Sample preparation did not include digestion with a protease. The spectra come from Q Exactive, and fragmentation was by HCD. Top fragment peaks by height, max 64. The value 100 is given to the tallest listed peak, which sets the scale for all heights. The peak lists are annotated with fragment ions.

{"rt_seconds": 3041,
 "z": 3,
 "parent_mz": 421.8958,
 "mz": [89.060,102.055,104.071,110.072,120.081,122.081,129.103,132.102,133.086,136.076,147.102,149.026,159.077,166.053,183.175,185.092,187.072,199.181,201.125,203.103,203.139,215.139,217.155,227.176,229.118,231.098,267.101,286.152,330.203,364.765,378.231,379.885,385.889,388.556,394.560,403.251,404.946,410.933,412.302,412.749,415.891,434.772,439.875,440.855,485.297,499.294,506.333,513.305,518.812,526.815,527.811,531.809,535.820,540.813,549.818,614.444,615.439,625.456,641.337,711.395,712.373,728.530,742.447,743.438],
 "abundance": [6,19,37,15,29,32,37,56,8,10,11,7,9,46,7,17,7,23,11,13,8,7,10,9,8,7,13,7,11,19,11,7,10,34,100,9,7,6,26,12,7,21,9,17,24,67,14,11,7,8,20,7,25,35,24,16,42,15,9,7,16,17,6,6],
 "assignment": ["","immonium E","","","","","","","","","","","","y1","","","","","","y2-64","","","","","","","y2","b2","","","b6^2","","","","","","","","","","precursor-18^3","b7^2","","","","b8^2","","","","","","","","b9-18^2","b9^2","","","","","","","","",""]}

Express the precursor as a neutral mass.
Take the m/z, subtract 1.00728, multiply what remains by 3, and you get 1262.666 Da.

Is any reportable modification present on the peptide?
Yes, the following: oxidation on M10.

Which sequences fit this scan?
RELRSIIETM[+15.9949] (confidence 0.99)

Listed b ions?
b2, b6, b7, b8 and b9.

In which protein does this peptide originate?
SH3 domain-containing kinase-binding protein 1 (SH3KBP1, Q96B97), residues 617 to 626.

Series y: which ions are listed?
y1 and y2.